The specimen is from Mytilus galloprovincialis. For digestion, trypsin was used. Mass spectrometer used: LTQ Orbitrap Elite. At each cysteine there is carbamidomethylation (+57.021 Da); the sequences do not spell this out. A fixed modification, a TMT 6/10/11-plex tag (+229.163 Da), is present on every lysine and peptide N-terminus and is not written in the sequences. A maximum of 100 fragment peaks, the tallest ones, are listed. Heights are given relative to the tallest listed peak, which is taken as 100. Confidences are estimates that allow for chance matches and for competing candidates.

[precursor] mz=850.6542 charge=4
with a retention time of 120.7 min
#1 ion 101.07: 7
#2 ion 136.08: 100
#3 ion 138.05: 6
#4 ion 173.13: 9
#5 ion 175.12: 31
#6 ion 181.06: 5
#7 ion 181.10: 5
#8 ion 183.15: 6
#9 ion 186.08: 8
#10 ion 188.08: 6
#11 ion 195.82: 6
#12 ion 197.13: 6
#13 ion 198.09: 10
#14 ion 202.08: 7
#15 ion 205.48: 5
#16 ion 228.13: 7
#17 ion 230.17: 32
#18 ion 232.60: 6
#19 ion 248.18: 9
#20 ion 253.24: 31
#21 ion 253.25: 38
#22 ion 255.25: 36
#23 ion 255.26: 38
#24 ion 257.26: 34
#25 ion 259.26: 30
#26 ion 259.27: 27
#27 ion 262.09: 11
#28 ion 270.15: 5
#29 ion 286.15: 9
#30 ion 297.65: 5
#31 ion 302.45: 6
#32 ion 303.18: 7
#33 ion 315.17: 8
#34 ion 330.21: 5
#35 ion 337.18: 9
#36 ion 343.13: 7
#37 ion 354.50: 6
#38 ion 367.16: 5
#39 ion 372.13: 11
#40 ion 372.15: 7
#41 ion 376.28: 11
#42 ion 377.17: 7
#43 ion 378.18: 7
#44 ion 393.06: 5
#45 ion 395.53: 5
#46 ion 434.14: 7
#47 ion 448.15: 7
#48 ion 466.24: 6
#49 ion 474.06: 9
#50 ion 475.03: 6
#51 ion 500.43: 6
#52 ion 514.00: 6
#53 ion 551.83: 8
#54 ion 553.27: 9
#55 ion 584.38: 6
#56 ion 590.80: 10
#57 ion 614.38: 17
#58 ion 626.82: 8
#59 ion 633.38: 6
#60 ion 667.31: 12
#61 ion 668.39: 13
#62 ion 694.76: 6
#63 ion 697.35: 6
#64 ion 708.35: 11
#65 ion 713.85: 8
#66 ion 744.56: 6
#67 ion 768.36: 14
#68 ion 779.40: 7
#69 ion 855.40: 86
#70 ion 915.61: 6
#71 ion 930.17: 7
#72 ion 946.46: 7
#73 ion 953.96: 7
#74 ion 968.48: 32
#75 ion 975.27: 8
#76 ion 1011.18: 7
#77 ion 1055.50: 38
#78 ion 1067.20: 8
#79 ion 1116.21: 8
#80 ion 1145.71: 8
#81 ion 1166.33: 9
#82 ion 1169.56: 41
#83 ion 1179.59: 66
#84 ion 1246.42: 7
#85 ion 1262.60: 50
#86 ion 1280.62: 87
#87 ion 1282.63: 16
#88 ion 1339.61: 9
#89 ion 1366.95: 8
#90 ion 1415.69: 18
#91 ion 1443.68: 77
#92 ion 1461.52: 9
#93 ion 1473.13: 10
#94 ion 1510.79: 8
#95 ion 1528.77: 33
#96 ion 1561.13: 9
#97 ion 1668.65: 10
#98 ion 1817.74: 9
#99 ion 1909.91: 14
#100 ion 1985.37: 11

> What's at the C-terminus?
Residue: arginine (R).

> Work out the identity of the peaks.
136.08 -> Imm-Y; 1280.62 -> b9; 855.40 -> y7; 1443.68 -> b10; 1179.59 -> b8; 1262.60 -> b9-18; 1169.56 -> y10; 1055.50 -> y9; 230.17 -> intact tag; 968.48 -> y8; 175.12 -> y1; 1415.69 -> a10; 614.38 -> b3; 1282.63 -> y11; 768.36 -> y6; 668.39 -> b4-17; 667.31 -> y5; 262.09 -> int(NM[Oxidation]); 286.15 -> y2-17; 553.27 -> y4; 713.85 -> b10-17^2; 315.17 -> int(LNS); 101.07 -> Imm-Q; 434.14 -> int(NM[Oxidation]GD); 228.13 -> int(IN); 202.08 -> int(NS); 448.15 -> int(M[Oxidation]GDQ); 303.18 -> y2; 466.24 -> y3; 697.35 -> y12-17^2

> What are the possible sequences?
RLDAYSEDTYINM[Oxidation]GDQLNSISTNSYQR 99%